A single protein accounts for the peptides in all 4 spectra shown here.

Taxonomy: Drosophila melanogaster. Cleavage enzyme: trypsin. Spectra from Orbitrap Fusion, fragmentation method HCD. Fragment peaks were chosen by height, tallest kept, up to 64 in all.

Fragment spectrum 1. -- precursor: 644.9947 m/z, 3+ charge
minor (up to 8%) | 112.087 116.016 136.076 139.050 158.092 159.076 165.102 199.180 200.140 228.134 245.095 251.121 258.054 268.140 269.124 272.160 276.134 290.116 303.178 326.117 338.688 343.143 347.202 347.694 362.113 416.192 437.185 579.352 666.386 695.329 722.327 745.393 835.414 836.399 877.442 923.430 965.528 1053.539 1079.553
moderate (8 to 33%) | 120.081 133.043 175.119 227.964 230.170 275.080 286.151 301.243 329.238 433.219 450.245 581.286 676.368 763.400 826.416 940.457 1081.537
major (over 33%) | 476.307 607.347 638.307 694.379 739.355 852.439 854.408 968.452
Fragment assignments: 175.119 is y1 +R, 303.178 is y2 +Q, 450.245 is y3 +F, 581.286 is y4 +M, 638.307 is y5 +G, 739.355 is y6 +T, 852.439 is y7 +I, 965.528 is y8 +L, 329.238 is b1 +[+229.1629]-V, 476.307 is b2 +F, 607.347 is b3 +M, 694.379 is b4 +S, 854.408 is b5 +C[+57.0215], 968.452 is b6 +N, 1081.537 is b7 +L, 158.092 is y1-NH3, 286.151 is y2-NH3, 433.219 is y3-NH3, 722.327 is y6-NH3, 835.414 is y7-NH3, 676.368 is b4-H2O, 836.399 is b5-H2O, 301.243 is a1, 579.352 is a3, 666.386 is a4, 826.416 is a5, 940.457 is a6, 1053.539 is a7, 159.076 is int(TG), 200.140 is int(NL-CO), 228.134 is int(NL), 272.160 is int(ITG), 275.080 is int(C[+57.0215]N), 276.134 is int(FQ), 290.116 is int(TGM), 362.113 is int(SC[+57.0215]N), 437.185 is int(TGMF), 112.087 is imm R-NH3, 120.081 is imm F, 133.043 is imm C(cam), 230.170 is cleaved tag
Peptide call: [+229.1629]-VFMSC[+57.0215]NLITGMFQR
Estimated probability: 99%

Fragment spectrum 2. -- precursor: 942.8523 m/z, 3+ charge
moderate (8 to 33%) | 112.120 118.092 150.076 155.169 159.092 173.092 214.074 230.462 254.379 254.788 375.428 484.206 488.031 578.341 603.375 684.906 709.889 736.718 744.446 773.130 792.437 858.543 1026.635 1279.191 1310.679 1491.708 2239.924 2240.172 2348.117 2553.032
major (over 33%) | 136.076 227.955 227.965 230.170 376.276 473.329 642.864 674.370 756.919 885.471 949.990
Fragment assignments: 376.276 is y1 +K[+229.1629], 473.329 is y2 +P, 744.446 is y5 +AAE, 858.543 is b4, 1026.635 is b6 +PA, 578.341 is b7 2+ +E, 642.864 is b8 2+ +E, 756.919 is b10 2+ +LD, 792.437 is b11 2+ +A, 885.471 is b13 2+ +AD, 949.990 is b14 2+ +E, 230.170 is cleaved tag
Peptide call: [+229.1629]-K[+229.1629]AAEPAEELDAADEALAAEPK[+229.1629]
Estimated probability: 99%

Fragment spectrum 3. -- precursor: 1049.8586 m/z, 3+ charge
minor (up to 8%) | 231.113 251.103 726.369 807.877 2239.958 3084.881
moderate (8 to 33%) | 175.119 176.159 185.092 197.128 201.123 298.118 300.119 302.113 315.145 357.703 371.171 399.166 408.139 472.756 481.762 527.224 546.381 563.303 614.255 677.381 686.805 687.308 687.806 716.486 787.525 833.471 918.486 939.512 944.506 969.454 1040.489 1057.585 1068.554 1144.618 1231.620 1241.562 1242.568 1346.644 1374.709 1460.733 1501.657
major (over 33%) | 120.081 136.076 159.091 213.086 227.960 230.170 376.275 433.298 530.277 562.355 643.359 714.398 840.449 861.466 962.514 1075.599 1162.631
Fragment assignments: 376.275 is y1 +K[+229.1629], 562.355 is y2 +W, 677.381 is y3 +D, 840.449 is y4 +Y, 939.512 is y5 +V, 1068.554 is y6 +E, 1231.620 is y7 +Y, 1346.644 is y8 +D, 530.277 is b3 +[+229.1629]-GQD, 643.359 is b4 +L, 714.398 is b5 +A, 861.466 is b6 +F, 962.514 is b7 +T, 1075.599 is b8 +L, 1162.631 is b9 +S, 1374.709 is b11 +PD, 944.506 is b7-H2O, 1057.585 is b8-H2O, 1144.618 is b9-H2O, 833.471 is a6, 185.092 is int(SP), 201.123 is int(LS), 213.086 is int(PD), 300.119 is int(SPD), 302.113 is int(DW), 315.145 is int(WQ), 399.166 is int(PDW), 408.139 is int(DYE), 527.224 is int(PDWQ), 120.081 is imm F, 136.076 is imm Y, 159.091 is imm W, 230.170 is cleaved tag
Peptide call: [+229.1629]-GQDLAFTLSPDWQIDYEVYDWK[+229.1629]
Estimated probability: 99%

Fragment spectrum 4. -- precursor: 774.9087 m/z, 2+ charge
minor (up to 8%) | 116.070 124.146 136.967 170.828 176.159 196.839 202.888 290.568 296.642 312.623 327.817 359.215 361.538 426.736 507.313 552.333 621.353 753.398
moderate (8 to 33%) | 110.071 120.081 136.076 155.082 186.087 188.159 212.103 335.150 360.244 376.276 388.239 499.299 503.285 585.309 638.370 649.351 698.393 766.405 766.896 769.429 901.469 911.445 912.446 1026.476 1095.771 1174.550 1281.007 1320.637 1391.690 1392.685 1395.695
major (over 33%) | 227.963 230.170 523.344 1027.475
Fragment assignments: 376.276 is y1 +K[+229.1629], 523.344 is y2 +F, 638.370 is y3 +D, 753.398 is y4 +D, 388.239 is b2 +[+229.1629]-GT, 649.351 is b4 +FN, 911.445 is b6 +FD, 1026.476 is b7 +D, 360.244 is a2, 507.313 is a3, 621.353 is a4, 120.081 is imm F, 230.170 is cleaved tag
Peptide call: [+229.1629]-GTFNFDDFK[+229.1629]
Estimated probability: 99%

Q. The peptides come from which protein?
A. Elongation factor 1-gamma (eEF1gamma, Q9NJH0).

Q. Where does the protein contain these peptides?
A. KAAEPAEELDAADEALAAEPK (251-271), GTFNFDDFK (282-290), VFMSCNLITGMFQR (330-343), GQDLAFTLSPDWQIDYEVYDWK (374-395).

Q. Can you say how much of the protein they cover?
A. They cover 66 of 431 residues (15%).